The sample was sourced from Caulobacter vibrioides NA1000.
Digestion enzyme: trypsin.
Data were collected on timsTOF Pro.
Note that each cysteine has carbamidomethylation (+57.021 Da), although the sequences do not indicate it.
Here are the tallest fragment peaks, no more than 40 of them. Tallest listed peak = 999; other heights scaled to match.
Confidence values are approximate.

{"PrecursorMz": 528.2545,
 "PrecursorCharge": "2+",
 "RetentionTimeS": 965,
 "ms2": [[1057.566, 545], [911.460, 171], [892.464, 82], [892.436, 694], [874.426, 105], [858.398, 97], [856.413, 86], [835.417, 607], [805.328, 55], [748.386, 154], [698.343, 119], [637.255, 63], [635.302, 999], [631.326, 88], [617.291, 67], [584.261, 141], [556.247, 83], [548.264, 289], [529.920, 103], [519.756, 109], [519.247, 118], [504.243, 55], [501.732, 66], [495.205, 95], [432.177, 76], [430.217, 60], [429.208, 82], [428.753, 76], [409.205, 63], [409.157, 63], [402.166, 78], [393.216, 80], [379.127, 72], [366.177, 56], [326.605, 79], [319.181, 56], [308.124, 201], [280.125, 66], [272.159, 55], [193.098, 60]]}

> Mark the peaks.
635.302: y6 | 892.436: y9 | 835.417: y8 | 548.264: y5 | 308.124: b3 | 748.386: y7 | 519.247: parent-H2O^2 | 874.426: y9-H2O | 429.208: y4-H2O | 402.166: internal-TENG | 432.177: internal-STEN | 617.291: y6-H2O | 409.205: y8-H2O^2 | 193.098: a2 | 366.177: y7-NH3^2

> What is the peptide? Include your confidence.
YGSLSTENGK [99%]